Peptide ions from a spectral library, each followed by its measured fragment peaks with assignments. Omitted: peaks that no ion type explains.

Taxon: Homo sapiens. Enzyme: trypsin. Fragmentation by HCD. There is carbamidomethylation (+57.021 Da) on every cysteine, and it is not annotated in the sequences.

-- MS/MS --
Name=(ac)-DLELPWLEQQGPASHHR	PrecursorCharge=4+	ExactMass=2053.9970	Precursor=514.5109
mass/charge,Relative intensity,assignment
110.073,0.09,imm(H)
159.093,0.55,imm(W)
175.120,0.53,y1
225.123,0.10,y3++
240.099,0.46,internal-EQ-H2O
243.135,0.32,a2
256.146,0.28,internal-PW-CO
257.126,0.12,internal-QQ
258.110,0.14,internal-EQ
271.131,0.87,b2
284.141,0.30,internal-PW
312.180,0.55,y2
352.685,0.34,y6++
381.196,0.89,y7++
397.229,0.09,internal-LPW
400.174,0.17,b3
436.221,0.35,y8-H2O++
436.714,0.85,y8-NH3++
445.227,0.15,y8++
449.238,0.33,y3
495.247,0.19,b4-H2O
500.251,0.49,y9-H2O++
500.745,1.00,y9-NH3++
509.256,0.24,y9++
526.269,0.17,internal-ELPW
536.273,0.49,y4
564.772,0.68,y10-H2O++
573.778,0.57,y10++
607.310,0.25,y5
610.314,0.27,b5
630.320,0.34,y11++
704.363,0.57,y6
761.384,0.88,y7
768.396,0.26,a6
796.393,0.91,b6
889.445,0.28,y8
909.481,0.16,b7
Reliability: 99%

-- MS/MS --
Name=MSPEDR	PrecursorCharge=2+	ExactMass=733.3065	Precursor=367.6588
mass/charge,Relative intensity,assignment
112.087,0.01,imm(R-NH3)
157.108,0.01,y1-H2O
158.092,0.02,y1-NH3
175.118,0.35,y1
191.084,0.45,a2
199.107,0.05,internal-PE-CO
219.079,0.21,b2
227.101,0.06,internal-PE
249.618,0.01,y4-H2O++
258.623,0.95,y4++
273.119,0.03,y2-NH3
290.145,0.48,y2
302.139,0.03,y5++
342.128,0.03,internal-PED
401.176,0.04,y3-H2O
402.165,0.02,y3-NH3
419.187,0.35,y3
498.230,0.03,y4-H2O
499.213,0.05,y4-NH3
516.240,1.00,y4
585.260,0.02,y5-H2O
603.271,0.34,y5
Reliability: 99%

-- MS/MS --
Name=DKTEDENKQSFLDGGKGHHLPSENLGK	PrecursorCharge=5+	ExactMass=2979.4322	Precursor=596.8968
mass/charge,Relative intensity,assignment
110.072,0.26,imm(H)
120.082,0.08,imm(F)
129.103,0.31,y1-H2O
147.114,0.03,y1
203.104,0.04,internal-TE-CO
204.135,0.07,y2
226.120,0.20,b2-H2O
231.099,0.04,internal-TE
244.130,0.11,b2
372.700,0.36,y7++
428.180,0.07,internal-PSEN
431.265,0.04,y4
474.222,0.04,b4
477.590,0.07,y14+++
541.265,0.08,internal-PSENL
588.268,0.04,b10++
589.251,0.07,b5
593.493,0.03,precursor-NH3^5
647.339,0.13,y6
661.799,0.04,b11++
662.980,0.20,b18+++
687.373,0.07,y13++
708.666,0.09,b19+++
715.883,0.08,y14++
744.392,1.00,y7
773.397,0.12,y15++
775.859,0.06,b13++
829.935,0.06,y16++
832.339,0.03,b7
857.479,0.05,y8
960.431,0.04,b8
Reliability: 99%

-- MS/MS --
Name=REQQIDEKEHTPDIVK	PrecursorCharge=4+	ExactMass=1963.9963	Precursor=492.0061
mass/charge,Relative intensity,assignment
129.102,0.58,y1-H2O
130.086,0.25,y1-NH3
147.112,0.36,y1
213.086,0.22,internal-PD
246.181,0.10,y2
271.637,0.10,b4++
286.148,0.08,b2
286.175,0.34,y5++
326.171,0.13,internal-PDI
359.263,0.13,y3
414.208,0.37,b3
431.876,0.12,b10+++
465.558,0.09,b11+++
487.505,0.29,precursor-H2O++++
487.753,0.50,precursor-NH3++++
488.001,0.27,precursor-NH3++++ isotope
514.274,0.07,a4
524.244,0.09,internal-EKEH
525.236,0.13,b4-NH3
542.266,1.00,b4
571.342,0.58,y5
598.318,0.09,y10++
646.826,0.37,y11-H2O++
647.317,0.36,b10++
655.830,0.56,y11++
672.391,0.09,y6
712.375,0.10,y12++
753.356,0.12,b6-NH3
770.371,0.10,b6
851.413,0.09,b14-H2O++
Reliability: 99%